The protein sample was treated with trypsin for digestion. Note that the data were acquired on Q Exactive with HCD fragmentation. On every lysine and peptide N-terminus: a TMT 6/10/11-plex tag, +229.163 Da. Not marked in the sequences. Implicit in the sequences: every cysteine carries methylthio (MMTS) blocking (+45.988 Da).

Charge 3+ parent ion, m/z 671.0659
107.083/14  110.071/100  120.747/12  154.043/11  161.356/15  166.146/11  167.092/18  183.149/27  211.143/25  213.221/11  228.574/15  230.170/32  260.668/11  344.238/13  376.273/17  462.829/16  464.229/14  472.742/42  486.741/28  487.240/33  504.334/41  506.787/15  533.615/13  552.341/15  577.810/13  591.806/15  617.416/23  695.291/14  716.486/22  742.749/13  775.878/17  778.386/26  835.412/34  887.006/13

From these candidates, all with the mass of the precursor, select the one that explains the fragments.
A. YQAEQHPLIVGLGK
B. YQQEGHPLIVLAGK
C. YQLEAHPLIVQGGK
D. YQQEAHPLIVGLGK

B, namely YQQEGHPLIVLAGK.

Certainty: 99%
Annotated peaks:
  110.071 H immonium
  183.149 PL-CO internal
  211.143 PL internal
  230.170 cleaved tag
  376.273 y1
  486.741 b6²⁺
  487.240 b6²⁺+i
  504.334 y3
  591.806 b8²⁺
  617.416 y4
  716.486 y5
  778.386 b4
  835.412 b5